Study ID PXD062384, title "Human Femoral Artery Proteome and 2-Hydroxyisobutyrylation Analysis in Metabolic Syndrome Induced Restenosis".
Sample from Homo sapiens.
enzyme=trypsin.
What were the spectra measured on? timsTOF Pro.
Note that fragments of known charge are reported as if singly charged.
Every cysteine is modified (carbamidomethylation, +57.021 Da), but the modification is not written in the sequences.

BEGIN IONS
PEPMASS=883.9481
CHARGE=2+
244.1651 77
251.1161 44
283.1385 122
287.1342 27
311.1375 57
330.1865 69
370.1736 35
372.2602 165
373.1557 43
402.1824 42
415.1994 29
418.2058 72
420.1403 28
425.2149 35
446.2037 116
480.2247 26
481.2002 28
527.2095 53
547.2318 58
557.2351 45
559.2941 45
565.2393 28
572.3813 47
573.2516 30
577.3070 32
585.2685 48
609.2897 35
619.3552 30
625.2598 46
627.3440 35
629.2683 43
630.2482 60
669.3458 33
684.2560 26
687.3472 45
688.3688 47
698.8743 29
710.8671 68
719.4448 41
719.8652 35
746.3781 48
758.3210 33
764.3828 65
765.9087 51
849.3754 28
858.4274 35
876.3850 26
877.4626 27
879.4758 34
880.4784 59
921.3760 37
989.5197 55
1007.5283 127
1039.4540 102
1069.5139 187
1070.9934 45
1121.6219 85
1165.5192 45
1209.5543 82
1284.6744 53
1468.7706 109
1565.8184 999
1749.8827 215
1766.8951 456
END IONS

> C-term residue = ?
Residue: lysine (K).

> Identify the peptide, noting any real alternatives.
NSPGQYIQCFTVKPK (almost certain)

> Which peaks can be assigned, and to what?
ion	m/z
y2	244.17
PGQ internal	283.14
SPGQ internal	370.17
y3	372.26
IQC internal	402.18
PGQY internal	446.20
y5	572.38
b6-18	629.27
b6-17	630.25
PGQYIQ internal	687.35
y6	719.44
y7	879.48
y8-18	989.52
y8	1007.53
y12	1468.77
y13	1565.82
prec	1766.90